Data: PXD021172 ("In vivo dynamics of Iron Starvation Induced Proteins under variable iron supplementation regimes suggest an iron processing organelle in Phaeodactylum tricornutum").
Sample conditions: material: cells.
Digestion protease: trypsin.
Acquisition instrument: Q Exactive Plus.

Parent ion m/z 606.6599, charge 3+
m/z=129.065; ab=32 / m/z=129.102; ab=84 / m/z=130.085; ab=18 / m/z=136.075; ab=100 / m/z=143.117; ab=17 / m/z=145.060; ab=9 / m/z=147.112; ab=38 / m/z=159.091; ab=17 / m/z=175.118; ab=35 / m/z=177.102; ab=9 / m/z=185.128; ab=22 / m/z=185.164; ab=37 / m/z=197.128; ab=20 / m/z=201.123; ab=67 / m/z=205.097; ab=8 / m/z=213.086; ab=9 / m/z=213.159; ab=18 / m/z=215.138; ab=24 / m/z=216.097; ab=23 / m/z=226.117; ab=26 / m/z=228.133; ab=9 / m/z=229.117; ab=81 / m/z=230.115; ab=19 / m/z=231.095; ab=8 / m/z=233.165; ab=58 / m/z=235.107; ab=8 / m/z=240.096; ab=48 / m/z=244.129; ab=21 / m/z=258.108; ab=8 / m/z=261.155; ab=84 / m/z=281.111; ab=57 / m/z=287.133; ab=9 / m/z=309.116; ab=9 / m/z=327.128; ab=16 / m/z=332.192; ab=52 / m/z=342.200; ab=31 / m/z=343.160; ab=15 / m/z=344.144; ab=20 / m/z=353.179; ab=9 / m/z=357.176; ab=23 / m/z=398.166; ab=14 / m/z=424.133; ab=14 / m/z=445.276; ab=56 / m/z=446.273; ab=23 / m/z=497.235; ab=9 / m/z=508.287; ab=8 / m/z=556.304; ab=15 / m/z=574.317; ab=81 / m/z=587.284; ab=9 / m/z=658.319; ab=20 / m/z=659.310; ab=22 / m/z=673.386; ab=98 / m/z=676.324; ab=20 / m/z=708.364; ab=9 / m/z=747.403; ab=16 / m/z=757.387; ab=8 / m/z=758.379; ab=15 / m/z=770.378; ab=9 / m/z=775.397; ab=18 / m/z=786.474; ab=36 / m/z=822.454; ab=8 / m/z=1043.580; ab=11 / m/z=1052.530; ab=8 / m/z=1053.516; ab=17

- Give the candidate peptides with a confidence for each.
  - FIENTAVEQLVELANK: secure

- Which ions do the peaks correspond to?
  147.112 → y(1)
332.192 → y(3)
445.276 → y(4)
574.317 → y(5)
673.386 → y(6)
786.474 → y(7)
1043.580 → y(9)
261.155 → b(2)
676.324 → b(6)
775.397 → b(7)
129.102 → y(1)-H2O
130.085 → y(1)-NH3
244.129 → y(2)-NH3
556.304 → y(5)-H2O
587.284 → b(5)-H2O
658.319 → b(6)-H2O
659.310 → b(6)-NH3
757.387 → b(7)-H2O
758.379 → b(7)-NH3
233.165 → a(2)
747.403 → a(7)
287.133 → internal NTA
342.200 → internal LVE
357.176 → internal IEN

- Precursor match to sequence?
  A theoretical m/z of 606.6596 puts the error at +0.4 ppm.

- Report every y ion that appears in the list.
  y1, y3, y4, y5, y6, y7 and y9.